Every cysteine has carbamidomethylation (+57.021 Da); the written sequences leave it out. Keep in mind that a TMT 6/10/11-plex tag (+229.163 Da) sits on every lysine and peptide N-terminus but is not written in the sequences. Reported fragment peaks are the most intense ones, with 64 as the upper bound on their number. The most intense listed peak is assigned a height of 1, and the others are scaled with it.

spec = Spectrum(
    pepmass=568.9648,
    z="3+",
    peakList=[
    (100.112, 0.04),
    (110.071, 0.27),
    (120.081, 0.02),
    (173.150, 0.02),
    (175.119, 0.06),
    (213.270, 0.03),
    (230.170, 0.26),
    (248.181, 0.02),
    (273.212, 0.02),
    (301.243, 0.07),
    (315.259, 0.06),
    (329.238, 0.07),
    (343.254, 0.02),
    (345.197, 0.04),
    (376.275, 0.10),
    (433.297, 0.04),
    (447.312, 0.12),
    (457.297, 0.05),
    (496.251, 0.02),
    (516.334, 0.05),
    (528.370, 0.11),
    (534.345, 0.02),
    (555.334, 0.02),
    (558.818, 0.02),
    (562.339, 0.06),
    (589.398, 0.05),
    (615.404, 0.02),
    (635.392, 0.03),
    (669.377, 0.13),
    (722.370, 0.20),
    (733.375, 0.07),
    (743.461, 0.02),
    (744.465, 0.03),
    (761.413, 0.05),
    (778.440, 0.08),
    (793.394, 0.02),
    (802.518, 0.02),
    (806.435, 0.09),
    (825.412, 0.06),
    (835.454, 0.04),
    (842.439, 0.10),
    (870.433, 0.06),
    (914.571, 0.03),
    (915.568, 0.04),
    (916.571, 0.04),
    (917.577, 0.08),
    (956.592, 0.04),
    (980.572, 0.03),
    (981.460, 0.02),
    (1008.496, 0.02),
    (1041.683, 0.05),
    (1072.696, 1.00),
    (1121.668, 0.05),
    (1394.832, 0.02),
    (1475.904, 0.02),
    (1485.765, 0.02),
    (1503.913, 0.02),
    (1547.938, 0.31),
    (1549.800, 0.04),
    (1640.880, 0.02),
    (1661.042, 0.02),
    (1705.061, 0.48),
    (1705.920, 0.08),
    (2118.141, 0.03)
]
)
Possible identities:
1) IM(ox)ENHICDAK - 99%
Modifications: oxidation on M2
Elemental formula: C66[13C]8H123N17[15N]2O22S2
Error: -0.9 ppm
Bond coverage: 7 of 9
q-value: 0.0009
Precursor neutral mass: 1703.873 Da
Specificity: one end was not made by the enzyme
Order taken from the database: M2-N4
Ions assigned:
110.071,imm H
230.170,tag ion
722.370,y4
669.377,b4-CH4SO
447.312,y2
842.439,a5
376.275,y1
806.435,b5-CH4SO
733.375,b4
562.339,y3
870.433,b5
315.259,a1
835.454,y5
343.254,b1
555.334,b3-CH4SO

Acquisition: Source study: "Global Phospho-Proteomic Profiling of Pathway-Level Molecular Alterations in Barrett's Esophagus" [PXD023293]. Organism: Homo sapiens. Experimental condition: material: esophageal biopsy; multiplexed: Barrett's esophagus, paired adjacent normal and non-Barrett's control biopsies. Digested with trypsin. Acquired on Q Exactive HF-X. These are deconvoluted peaks, so an ion of higher charge, the precursor included, can appear at its 1+ m/z.